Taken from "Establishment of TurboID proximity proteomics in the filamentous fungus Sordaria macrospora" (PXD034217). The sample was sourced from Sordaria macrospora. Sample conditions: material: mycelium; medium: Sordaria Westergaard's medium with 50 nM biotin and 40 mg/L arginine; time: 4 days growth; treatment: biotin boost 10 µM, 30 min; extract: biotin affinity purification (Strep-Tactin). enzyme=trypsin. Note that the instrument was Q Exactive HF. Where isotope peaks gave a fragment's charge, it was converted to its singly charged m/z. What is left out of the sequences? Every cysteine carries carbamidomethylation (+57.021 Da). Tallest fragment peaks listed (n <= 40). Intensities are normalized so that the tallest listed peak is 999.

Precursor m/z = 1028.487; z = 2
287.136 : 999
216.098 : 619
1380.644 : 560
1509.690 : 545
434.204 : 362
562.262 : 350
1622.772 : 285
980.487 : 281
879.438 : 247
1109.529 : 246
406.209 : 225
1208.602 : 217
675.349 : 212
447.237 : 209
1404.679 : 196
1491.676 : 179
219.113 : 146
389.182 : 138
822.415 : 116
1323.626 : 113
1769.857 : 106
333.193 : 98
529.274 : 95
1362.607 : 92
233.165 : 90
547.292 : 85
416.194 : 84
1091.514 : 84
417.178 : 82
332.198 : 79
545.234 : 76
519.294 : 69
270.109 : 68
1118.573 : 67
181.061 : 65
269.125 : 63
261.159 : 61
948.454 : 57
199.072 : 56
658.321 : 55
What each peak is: 333.193 = y2+ +WK | 447.237 = y3+ +N | 562.262 = y4+ +D | 675.349 = y5+ +I | 822.415 = y6+ +F | 879.438 = y7+ +G | 980.487 = y8+ +T | 1109.529 = y9+ +E | 1208.602 = y10+ +V | 1323.626 = y11+ +D | 1380.644 = y12+ +G | 1509.690 = y13+ +E | 1622.772 = y14+ +I | 1769.857 = y15+ +F | 216.098 = b2+ +SQ | 287.136 = b3+ +A | 434.204 = b4+ +F | 547.292 = b5+ +I | 545.234 = y4-NH3+ | 1091.514 = y9-H2O+ | 1491.676 = y13-H2O+ | 199.072 = b2-NH3+ | 269.125 = b3-H2O+ | 270.109 = b3-NH3+ | 416.194 = b4-H2O+ | 417.178 = b4-NH3+ | 529.274 = b5-H2O+ | 658.321 = b6-H2O+ | 406.209 = a4+ | 519.294 = a5+ | 219.113 = int(AF) | 233.165 = int(FI-CO) | 261.159 = int(FI) | 332.198 = int(AFI)
Leading candidate: SQAFIEGDVETGFIDNWK
Confidence: 0.99
Elemental formula: C93H134N22O31
Intensity explained: 92%
Bonds covered: 15 of 17
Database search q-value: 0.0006
From protein: Uncharacterized protein (SMACR_01282, A0A8S8ZXI4)
Position in protein: 484-501
Observed mass: 2054.959 Da
Peptide ends: one end was not made by the enzyme
Stretches of unproven order: S1-Q2, W17-K18